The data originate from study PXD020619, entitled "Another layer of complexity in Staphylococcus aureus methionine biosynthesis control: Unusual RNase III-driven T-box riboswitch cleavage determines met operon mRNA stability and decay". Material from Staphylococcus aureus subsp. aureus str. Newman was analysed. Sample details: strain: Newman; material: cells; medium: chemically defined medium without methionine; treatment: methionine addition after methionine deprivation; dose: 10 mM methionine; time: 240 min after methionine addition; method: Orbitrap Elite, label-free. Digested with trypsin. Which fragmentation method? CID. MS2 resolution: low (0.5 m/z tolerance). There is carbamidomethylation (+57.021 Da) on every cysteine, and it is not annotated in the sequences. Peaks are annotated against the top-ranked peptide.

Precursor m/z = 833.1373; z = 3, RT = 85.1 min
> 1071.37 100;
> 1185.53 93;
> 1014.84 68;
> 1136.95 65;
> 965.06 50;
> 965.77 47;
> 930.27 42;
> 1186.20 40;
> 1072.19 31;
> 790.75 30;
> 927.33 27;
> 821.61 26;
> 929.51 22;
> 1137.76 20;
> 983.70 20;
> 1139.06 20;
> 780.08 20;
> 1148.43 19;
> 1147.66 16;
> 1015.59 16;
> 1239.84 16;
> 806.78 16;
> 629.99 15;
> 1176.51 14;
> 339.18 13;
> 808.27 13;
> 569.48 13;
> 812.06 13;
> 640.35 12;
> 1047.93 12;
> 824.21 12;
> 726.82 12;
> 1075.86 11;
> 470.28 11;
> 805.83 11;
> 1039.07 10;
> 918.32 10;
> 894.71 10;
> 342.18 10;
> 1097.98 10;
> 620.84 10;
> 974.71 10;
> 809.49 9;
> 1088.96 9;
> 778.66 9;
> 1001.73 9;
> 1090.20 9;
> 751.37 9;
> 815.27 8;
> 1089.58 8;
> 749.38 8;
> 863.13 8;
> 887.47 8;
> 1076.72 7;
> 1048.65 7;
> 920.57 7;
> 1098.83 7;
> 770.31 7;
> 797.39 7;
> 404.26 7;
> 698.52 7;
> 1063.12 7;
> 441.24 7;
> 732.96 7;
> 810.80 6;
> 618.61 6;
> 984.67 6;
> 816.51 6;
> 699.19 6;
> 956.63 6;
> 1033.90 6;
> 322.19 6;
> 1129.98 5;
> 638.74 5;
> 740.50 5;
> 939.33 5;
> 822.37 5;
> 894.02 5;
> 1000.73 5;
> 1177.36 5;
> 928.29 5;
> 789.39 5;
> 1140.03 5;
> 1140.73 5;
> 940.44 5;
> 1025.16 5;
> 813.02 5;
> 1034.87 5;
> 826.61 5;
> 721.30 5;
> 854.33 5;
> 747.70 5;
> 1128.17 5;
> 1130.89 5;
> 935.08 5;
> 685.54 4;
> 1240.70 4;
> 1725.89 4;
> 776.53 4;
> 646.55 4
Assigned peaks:
* 404.26 = y4+
* 887.47 = y8+
* 1000.73 = y9+ +I
* 1239.84 = y12+ +PAA
* 698.52 = y13++ +R
* 780.08 = y14++ +Y
* 894.02 = y16++ +DI
* 929.51 = y17++ +A
* 965.06 = y18++ +A
* 1014.84 = y19++ +V
* 1136.95 = y21++ +ML
* 1185.53 = y22++ +P
* 790.75 = y22+++
* 569.48 = b5+
* 640.35 = b6+ +A
* 826.61 = b8+ +AD
* 939.33 = b9+ +I
* 629.99 = b11++ +YR
* 749.38 = b14++ +PAA
* 805.83 = b15++ +I
* 863.13 = b16++ +N
* 927.33 = b17++ +Q
* 983.70 = b18++ +L
* 1047.93 = b19++ +Q
* 1097.98 = b20++ +T
* 1147.66 = b21++ +V
* 339.18 = b3-H2O+
* 974.71 = b18-H2O++
* 470.28 = b4+ or b9++
* 620.84 = y12++ or b11-H2O++
* 1071.37 = y20++ or y10+
* 1089.58 = b20-NH3++ or b20-H2O++
Potential peptides:
1. KPMLVAADIYRPAAINQLQTVGK | firm, 99%
PTMs: none
Calculated mass: 2496.3886 Da
Error: +0.6 ppm
Cleavages seen: 18 of 22
From protein: Signal recognition particle protein (ffh, A0A0H3K7R7)
Protein positions: 132-154
Taxon: Staphylococcus aureus
Stretches of unproven order: M3-L4, P12-A14, G22-K23